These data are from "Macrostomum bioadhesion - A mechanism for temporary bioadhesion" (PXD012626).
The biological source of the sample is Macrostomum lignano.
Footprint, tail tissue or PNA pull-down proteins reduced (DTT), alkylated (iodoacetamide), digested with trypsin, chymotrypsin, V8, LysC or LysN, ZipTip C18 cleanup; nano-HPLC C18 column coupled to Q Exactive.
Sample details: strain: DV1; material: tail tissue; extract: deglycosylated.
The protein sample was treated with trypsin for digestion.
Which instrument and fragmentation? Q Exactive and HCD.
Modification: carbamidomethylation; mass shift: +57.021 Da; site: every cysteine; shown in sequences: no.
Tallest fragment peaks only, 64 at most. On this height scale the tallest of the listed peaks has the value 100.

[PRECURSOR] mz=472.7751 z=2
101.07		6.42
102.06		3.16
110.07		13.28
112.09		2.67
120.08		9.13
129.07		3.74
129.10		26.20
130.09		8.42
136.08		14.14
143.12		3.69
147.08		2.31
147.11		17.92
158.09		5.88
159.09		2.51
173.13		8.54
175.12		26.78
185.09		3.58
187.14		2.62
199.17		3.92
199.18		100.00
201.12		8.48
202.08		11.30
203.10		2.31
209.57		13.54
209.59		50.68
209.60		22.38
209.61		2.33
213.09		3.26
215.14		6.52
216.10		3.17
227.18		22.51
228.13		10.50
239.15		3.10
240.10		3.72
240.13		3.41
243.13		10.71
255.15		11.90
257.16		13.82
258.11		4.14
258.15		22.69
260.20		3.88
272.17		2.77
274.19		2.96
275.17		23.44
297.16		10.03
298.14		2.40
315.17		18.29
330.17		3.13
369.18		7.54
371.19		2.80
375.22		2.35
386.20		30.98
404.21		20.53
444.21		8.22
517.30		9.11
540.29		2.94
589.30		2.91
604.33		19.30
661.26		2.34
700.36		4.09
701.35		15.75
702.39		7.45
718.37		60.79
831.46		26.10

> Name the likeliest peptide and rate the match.
ILNSIEQK
Conf.: 0.99
Other possibilities: -

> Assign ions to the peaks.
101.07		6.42 [imm Q]
102.06		3.16 [imm E]
110.07		13.28 [none]
112.09		2.67 [none]
120.08		9.13 [none]
129.07		3.74 [none]
129.10		26.20 [y1-H2O]
130.09		8.42 [y1-NH3]
136.08		14.14 [none]
143.12		3.69 [none]
147.08		2.31 [none]
147.11		17.92 [y1]
158.09		5.88 [none]
159.09		2.51 [none]
173.13		8.54 [internal SI-CO]
175.12		26.78 [none]
185.09		3.58 [none]
187.14		2.62 [none]
199.17		3.92 [none]
199.18		100.00 [a2]
201.12		8.48 [internal SI]
202.08		11.30 [internal NS]
203.10		2.31 [none]
209.57		13.54 [none]
209.59		50.68 [none]
209.60		22.38 [none]
209.61		2.33 [none]
213.09		3.26 [none]
215.14		6.52 [internal IE-CO]
216.10		3.17 [none]
227.18		22.51 [b2]
228.13		10.50 [internal LN]
239.15		3.10 [none]
240.10		3.72 [internal EQ-H2O]
240.13		3.41 [none]
243.13		10.71 [internal IE]
255.15		11.90 [none]
257.16		13.82 [y2-H2O]
258.11		4.14 [internal EQ]
258.15		22.69 [y2-NH3]
260.20		3.88 [none]
272.17		2.77 [none]
274.19		2.96 [none]
275.17		23.44 [y2]
297.16		10.03 [internal LNS-H2O]
298.14		2.40 [none]
315.17		18.29 [internal LNS]
330.17		3.13 [internal SIE]
369.18		7.54 [none]
371.19		2.80 [internal IEQ]
375.22		2.35 [none]
386.20		30.98 [y3-H2O]
404.21		20.53 [y3]
444.21		8.22 [internal NSIE]
517.30		9.11 [y4]
540.29		2.94 [none]
589.30		2.91 [none]
604.33		19.30 [y5]
661.26		2.34 [none]
700.36		4.09 [y6-H2O]
701.35		15.75 [y6-NH3]
702.39		7.45 [none]
718.37		60.79 [y6]
831.46		26.10 [y7]

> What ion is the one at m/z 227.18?
m/z 227.18 represents b2, namely the first 2 residues (IL), charge 1+.

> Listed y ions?
y1, y2, y3, y4, y5, y6 and y7.

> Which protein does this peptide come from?
14-3-3 protein epsilon (BOX15_Mlig008321g1, A0A267DVM8), residues 64 to 71 (not unique: other genes encoding it, 4).